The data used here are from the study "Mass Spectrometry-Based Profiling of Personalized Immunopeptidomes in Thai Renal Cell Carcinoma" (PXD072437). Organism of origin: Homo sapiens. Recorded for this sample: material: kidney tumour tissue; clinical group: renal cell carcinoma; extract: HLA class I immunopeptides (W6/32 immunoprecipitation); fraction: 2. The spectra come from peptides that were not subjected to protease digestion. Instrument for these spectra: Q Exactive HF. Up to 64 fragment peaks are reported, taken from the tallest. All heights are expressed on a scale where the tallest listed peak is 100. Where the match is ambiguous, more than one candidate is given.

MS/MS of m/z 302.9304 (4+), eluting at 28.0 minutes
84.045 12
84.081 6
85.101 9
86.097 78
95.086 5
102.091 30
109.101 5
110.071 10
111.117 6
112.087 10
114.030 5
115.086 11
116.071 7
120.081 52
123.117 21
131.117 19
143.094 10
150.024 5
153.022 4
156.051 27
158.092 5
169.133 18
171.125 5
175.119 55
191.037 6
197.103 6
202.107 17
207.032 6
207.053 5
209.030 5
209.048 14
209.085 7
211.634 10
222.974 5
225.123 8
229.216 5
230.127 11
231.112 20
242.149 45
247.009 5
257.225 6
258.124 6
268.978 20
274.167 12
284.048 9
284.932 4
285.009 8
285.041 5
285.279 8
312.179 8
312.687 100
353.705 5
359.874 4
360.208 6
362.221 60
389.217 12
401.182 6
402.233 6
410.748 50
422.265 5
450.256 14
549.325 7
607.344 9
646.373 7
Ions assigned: 175.119 = y1, 312.179 = y2, 312.687 = y5^2+, 362.221 = y6^2+, 410.748 = y7^2+, 274.167 = y7^3+, 242.149 = b2, 389.217 = b3, 158.092 = y1-17, 607.344 = y5-17, 353.705 = y6-17^2+, 402.233 = y7-17^2+, 225.123 = b2-17, 450.256 = internal GRVH, 646.373 = internal PVGRVH, 84.045 = immonium Q-17, 86.097 = immonium L/I, 110.071 = immonium H, 112.087 = immonium R-17, 120.081 = immonium F
Putative IDs:
1) LQFPVGRVHR | high, 99%
Molecular formula: C55H89N19O12
Mass error: -1.1 ppm
Bond coverage: 6 of 9
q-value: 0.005
Neutral mass: 1207.692 Da
Residues whose order the peaks leave open: L1-Q2, G6-V8